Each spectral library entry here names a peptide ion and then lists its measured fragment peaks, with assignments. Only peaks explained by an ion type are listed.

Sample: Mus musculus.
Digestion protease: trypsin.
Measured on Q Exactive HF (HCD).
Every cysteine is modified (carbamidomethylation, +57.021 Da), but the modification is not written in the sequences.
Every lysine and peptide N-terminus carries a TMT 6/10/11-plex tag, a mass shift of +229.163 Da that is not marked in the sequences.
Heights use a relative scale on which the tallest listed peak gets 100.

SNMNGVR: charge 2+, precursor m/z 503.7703
158.092 43.8 [y1-NH3+]
175.119 100.0 [y1+]
230.170 56.4 [whole tag]
289.207 8.3 [a1+]
303.112 7.7 [int MNG]
317.202 16.8 [b1+]
331.209 9.7 [y3+]
428.225 15.0 [y4-NH3+]
431.245 50.6 [b2+]
534.291 24.3 [a3+]
562.286 33.7 [b3+]
648.335 10.5 [a4+]
676.329 23.9 [b4+]
705.356 7.9 [a5+]
733.351 49.0 [b5+]
P(correct): 0.98

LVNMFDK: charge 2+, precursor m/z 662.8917
230.170 100.0 [whole tag]
315.259 22.4 [a1+]
343.254 37.6 [b1+]
376.276 33.6 [y1+]
442.323 10.5 [b2+]
491.303 8.1 [y2+]
556.366 16.9 [b3+]
638.371 9.8 [y3+]
659.411 2.1 [a4+]
687.406 7.4 [b4+]
883.453 8.8 [y5+]
982.524 2.2 [y6+]
P(correct): 0.99

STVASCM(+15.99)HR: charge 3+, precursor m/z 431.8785
133.043 12.3 [immonium C(cam)]
156.593 4.8 [y2++]
157.109 2.2 [y1-H2O+]
158.093 9.4 [y1-NH3+]
159.077 2.3 [int AS]
175.119 49.4 [y1+]
230.171 15.5 [whole tag]
248.070 2.8 [int SC]
278.126 7.5 [y4-CH4SO++]
289.208 6.6 [a1+]
294.168 2.7 [y2-H2O+]
295.152 9.2 [y2-NH3+]
310.126 2.2 [y4++]
312.178 21.4 [y2+]
317.203 36.2 [b1+]
321.643 3.7 [y5-CH4SO++]
353.642 2.2 [y5++]
390.256 28.6 [a2+]
395.215 21.3 [y3-CH4SO+]
400.240 20.3 [b2-H2O+]
418.250 100.0 [b2+]
459.213 4.3 [y3+]
489.324 20.2 [a3+]
499.308 5.7 [b3-H2O+]
517.319 39.5 [b3+]
555.246 15.2 [y4-CH4SO+]
588.356 13.1 [b4+]
619.244 2.1 [y4+]
642.278 22.8 [y5-CH4SO+]
657.377 2.2 [b5-H2O+]
675.388 2.4 [b5+]
706.276 2.6 [y5+]
713.315 12.5 [y6-CH4SO+]
P(correct): 0.99

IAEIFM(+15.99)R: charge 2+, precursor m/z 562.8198
120.081 54.8 [immonium F]
157.108 8.1 [y1-H2O+]
158.092 30.6 [y1-NH3+]
175.119 54.7 [y1+]
201.087 11.2 [int AE]
230.170 100.0 [whole tag]
258.156 3.7 [y2-CH4SO+]
305.127 2.4 [y2-NH3+]
314.170 12.2 [int AEI]
315.258 21.5 [a1+]
343.253 21.2 [b1+]
405.225 3.6 [y3-CH4SO+]
414.291 17.2 [b2+]
515.339 12.1 [a3+]
518.308 25.0 [y4-CH4SO+]
530.821 22.3 [parent-CH4SO++]
543.334 86.8 [b3+]
628.424 15.6 [a4+]
647.352 2.2 [y5-CH4SO+]
656.418 51.7 [b4+]
718.388 20.0 [y6-CH4SO+]
775.492 22.9 [a5+]
803.487 14.1 [b5+]
886.526 2.3 [b6-CH4SO+]
P(correct): 0.98

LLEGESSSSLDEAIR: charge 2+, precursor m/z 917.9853
157.133 4.1 [int AI-CO]
158.093 3.5 [y1-NH3+]
175.119 53.3 [y1+]
185.129 3.8 [int AI]
230.170 100.0 [whole tag]
271.176 5.6 [y2-NH3+]
315.259 37.7 [a1+]
343.254 51.6 [b1+]
359.240 26.4 [y3+]
456.338 20.3 [b2+]
488.283 62.1 [y4+]
585.381 15.9 [b3+]
771.445 16.0 [b5+]
945.511 5.4 [b7+]
977.492 3.7 [y9+]
1064.521 8.3 [y10+]
1101.567 4.1 [b9-H2O+]
1250.587 12.2 [y12+]
1347.682 4.4 [b11+]
1379.625 5.0 [y13+]
1476.728 5.5 [b12+]
1492.710 15.7 [y14+]
P(correct): 0.99